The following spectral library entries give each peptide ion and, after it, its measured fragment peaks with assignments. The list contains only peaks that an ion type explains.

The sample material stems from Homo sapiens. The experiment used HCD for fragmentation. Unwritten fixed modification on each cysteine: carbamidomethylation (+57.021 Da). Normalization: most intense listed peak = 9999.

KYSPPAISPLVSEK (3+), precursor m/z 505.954
129.103/937 <y1-H2O>
147.113/351 <y1>
157.098/382 <int(SP-CO)>
173.129/372 <int(IS-CO)>
183.150/385 <int(PL-CO)>
185.093/439 <int(SP)>
201.124/712 <int(IS)>
211.145/428 <int(PL)>
287.156/1070 <b5++>
298.176/360 <int(ISP)>
310.215/246 <int(PLV)>
322.675/350 <b6++>
336.701/5854 <y6++>
353.184/287 <int(SPPA)>
363.188/1151 <y3>
371.213/202 <y7-H2O++>
380.216/3259 <y7++>
397.247/298 <int(SPLV)>
413.728/211 <b8-H2O++>
414.227/223 <b8-H2O++ isotope>
422.733/1874 <b8++>
448.255/328 <a4>
458.237/1366 <b4-H2O>
462.256/1645 <y4>
466.268/583 <int(PPAIS)>
476.252/1534 <b4>
499.946/1374 <prec-H2O+++>
526.288/266 <int(PLVSE)>
575.342/1510 <y5>
626.330/542 <b6-H2O>
644.342/9838 <b6>
654.385/211 <y6-H2O>
672.393/9999 <y6>
729.427/363 <a7>
739.415/294 <b7-H2O>
741.417/285 <y7-H2O>
757.426/3928 <b7>
759.427/7685 <y7>
826.446/454 <b8-H2O>
844.459/1308 <b8>
872.512/1247 <y8>
943.551/540 <y9>
Posterior probability: 99%

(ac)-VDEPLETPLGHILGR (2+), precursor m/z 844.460
175.120/824 <y1>
183.149/865 <int(PL-CO)>
211.143/845 <int(PL)>
232.140/1348 <y2>
245.077/4126 <int(DE)>
257.113/3264 <b2>
340.186/3845 <int(EPL)>
386.157/1533 <b3>
431.770/1152 <y8++>
441.236/3208 <int(PLET)>
483.207/931 <b4>
596.289/886 <b5>
643.377/873 <y12-NH3++>
651.882/5654 <y12++>
862.529/9999 <y8>
963.578/6362 <y9>
1092.622/3591 <y10>
1205.697/1094 <y11>
1302.757/3962 <y12>
Posterior probability: 99%

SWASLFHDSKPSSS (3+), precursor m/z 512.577
120.081/520 <imm. F>
159.092/208 <imm. W>
246.124/3488 <a2>
254.152/222 <int(ASL-H2O)>
272.161/170 <int(ASL)>
274.119/2883 <b2>
377.167/598 <y4>
422.696/446 <y8++>
483.564/154 <y13+++>
496.227/277 <y9++>
506.580/169 <prec-H2O+++>
552.772/610 <y10++>
592.293/156 <y6>
596.286/1734 <y11++>
622.802/623 <y12-H2O++>
631.806/9999 <y12++>
707.324/490 <y7>
724.847/142 <y13++>
725.344/209 <y13++ isotope>
844.375/805 <y8>
991.447/214 <y9>
Posterior probability: 99%

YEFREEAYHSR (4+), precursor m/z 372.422
102.055/976 <imm. E>
110.071/2124 <imm. H>
120.081/1382 <imm. F>
136.075/9999 <imm. Y>
175.118/2196 <y1>
200.108/1494 <y3++>
262.149/1272 <y2>
265.117/1199 <a2>
398.858/344 <y9+++>
399.207/2313 <y3>
441.872/908 <y10+++>
562.268/1043 <y4>
Posterior probability: 99%

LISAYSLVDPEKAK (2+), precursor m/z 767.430
129.102/959 <y1-H2O>
130.086/733 <y1-NH3>
136.075/3466 <imm. Y>
147.113/1490 <y1>
199.180/9999 <a2>
200.139/726 <y2-H2O>
201.123/1827 <y2-NH3>
213.087/784 <int(DP)>
227.174/4943 <b2>
296.197/819 <b3-H2O>
314.205/1267 <b3>
322.138/1167 <int(SAY)>
367.232/994 <b4-H2O>
385.240/739 <b4>
572.341/9813 <y5>
575.312/1194 <y10++>
654.344/1295 <y12++>
687.363/2749 <y6>
786.434/4277 <y7>
899.521/1150 <y8>
986.556/7489 <y9>
1149.606/4482 <y10>
1307.677/6069 <y12>
Posterior probability: 99%